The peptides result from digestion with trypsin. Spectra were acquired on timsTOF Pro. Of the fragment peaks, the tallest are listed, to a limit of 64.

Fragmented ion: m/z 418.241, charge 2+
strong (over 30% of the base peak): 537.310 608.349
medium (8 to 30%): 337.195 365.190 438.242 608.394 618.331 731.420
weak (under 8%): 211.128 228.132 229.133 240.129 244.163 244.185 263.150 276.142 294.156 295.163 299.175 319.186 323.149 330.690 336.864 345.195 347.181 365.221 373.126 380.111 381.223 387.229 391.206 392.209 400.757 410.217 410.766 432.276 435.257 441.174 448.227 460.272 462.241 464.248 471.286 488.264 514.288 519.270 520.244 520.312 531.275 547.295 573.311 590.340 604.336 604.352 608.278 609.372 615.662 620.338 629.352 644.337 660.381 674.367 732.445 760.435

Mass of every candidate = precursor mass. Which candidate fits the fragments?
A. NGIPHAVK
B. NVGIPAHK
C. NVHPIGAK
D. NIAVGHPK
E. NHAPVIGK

D, sequence NIAVGHPK.

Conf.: confident
Identified fragments:
m/z 228.132: b2
m/z 244.163: y2
m/z 294.156: VGH internal
m/z 299.175: b3
m/z 345.195: b7 2+
m/z 365.190: AVGH internal
m/z 381.223: y3
m/z 391.206: VGHP internal
m/z 438.242: y4
m/z 537.310: y5
m/z 608.349: y6